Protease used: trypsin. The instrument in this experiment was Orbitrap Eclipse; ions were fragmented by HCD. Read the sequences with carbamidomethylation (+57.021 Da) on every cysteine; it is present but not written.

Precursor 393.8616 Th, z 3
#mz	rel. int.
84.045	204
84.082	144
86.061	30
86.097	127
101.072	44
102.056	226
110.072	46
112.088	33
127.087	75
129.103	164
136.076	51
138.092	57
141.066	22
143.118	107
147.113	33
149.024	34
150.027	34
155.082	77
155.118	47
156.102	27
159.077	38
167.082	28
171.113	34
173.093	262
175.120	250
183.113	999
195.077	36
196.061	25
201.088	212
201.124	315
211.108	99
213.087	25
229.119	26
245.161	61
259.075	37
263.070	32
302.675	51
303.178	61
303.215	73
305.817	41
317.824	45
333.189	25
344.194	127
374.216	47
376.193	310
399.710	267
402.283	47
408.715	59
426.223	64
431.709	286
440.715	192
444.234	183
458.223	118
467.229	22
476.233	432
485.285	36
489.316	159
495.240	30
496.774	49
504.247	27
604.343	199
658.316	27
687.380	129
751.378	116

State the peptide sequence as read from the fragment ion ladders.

The neutral mass is 1178.563 Da for the 3+ precursor at m/z 393.8616.

y series, C-terminal end first, starting from the mass of water plus a proton (19.018):
y1 175.120: +156.102 = R
y2 303.215: +128.095 = K
y3 402.283: +99.068 = V
y4 489.316: +87.033 = S
y5 604.343: +115.027 = D
y6 751.378: +147.035 = M(+15.99)
Taking the last y ion from MH+ leaves 428.19 = residues left unassigned

Together the steps give <428.19>M[Oxidation]DSVKR, with each open stretch written as its mass.

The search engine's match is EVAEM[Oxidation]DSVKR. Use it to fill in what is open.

EVAE weighs 428.191, for the gap of 428.19.
The whole peptide comes to 1178.560 Da, against 1178.563 measured.

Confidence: very high
Annotation: 476.23: y8 2+ | 201.12: a2 | 376.19: y6 2+ | 431.71: y7-H2O 2+ | 175.12: y1 | 102.06: a1 | 84.05: imm E-H2O | 604.34: y5 | 440.72: y7 2+ | 444.23: y8-CH4SO 2+ | 489.32: y4 | 84.08: imm K-NH3 | 687.38: y6-CH4SO | 344.19: y6-CH4SO 2+ | 751.38: y6 | 211.11: b2-H2O | 303.22: y2 | 245.16: y4 2+ | 408.72: y7-CH4SO 2+ | 302.68: y5 2+ | 402.28: y3 | 317.82: y8 3+ | 112.09: imm R-NH3 | 229.12: b2 | 467.23: y8-H2O 2+